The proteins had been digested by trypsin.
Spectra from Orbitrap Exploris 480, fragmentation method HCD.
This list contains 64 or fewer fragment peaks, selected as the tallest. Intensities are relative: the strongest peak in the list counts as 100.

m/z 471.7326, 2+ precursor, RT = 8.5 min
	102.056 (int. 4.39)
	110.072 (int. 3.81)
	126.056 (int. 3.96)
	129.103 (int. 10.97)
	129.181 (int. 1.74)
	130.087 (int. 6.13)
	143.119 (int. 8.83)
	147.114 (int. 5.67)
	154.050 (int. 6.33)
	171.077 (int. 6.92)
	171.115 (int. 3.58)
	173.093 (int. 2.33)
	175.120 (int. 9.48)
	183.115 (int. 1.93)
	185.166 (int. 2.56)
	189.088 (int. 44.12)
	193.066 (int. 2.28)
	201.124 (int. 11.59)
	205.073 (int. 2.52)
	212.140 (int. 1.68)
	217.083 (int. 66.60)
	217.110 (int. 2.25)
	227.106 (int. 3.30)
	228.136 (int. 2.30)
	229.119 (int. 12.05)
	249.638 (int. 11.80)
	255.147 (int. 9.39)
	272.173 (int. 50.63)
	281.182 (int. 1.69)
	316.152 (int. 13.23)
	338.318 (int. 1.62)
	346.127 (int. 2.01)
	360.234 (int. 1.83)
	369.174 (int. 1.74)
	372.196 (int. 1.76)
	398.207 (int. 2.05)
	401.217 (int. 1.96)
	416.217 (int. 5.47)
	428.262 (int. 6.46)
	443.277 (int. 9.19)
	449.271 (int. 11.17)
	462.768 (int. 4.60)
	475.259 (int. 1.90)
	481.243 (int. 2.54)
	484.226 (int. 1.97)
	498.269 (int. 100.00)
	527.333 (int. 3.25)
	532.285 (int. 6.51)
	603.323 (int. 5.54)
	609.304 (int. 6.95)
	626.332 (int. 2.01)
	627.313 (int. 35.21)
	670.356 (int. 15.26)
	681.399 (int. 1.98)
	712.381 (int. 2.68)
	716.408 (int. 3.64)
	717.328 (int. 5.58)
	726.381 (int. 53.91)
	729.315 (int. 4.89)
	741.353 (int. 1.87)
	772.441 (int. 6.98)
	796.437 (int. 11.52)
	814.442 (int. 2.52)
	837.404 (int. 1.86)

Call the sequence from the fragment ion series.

The precursor ion at m/z 471.7326 carries charge 2+, so its neutral mass is 941.451 Da.

y series | from C-terminus | start H2O + H+ (19.018):
y1 175.120: +156.102 = R
y2 272.173: +97.053 = P
y3 401.217: +129.044 = E
y4 498.269: +97.052 = P
y5 627.313: +129.044 = E
y6 726.381: +99.068 = V
Beyond the last y ion, up to the whole peptide (MH+): 216.08 = a mass that would fit C + L/I, or D + T, or E + S

b ladder as read from the N-terminus, with a proton (1.007) as the base:
b2 217.083: +216.076 = a mass that would fit C + L/I, or D + T, or E + S
b3 316.152: +99.069 = V

That gives [216.076]VEPEPR; these steps do not settle the rest.

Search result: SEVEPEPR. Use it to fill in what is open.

SE weighs 216.075, for the gap of 216.076.
The whole peptide comes to 941.445 Da, against 941.451 measured.

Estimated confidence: 99%
What each peak is: imm E (102.056), y(1)+ (175.120), a(2)+ (189.088), internal EV-CO (201.124), b(2)+ (217.083), internal EP (227.106), internal EV (229.119), y(4)++ (249.638), y(2)-NH3+ (255.147), y(2)+ (272.173), b(3)+ (316.152), y(3)+ (401.217), y(4)-NH3+ (481.243), y(4)+ (498.269), y(5)-H2O+ (609.304), y(5)+ (627.313), y(6)+ (726.381)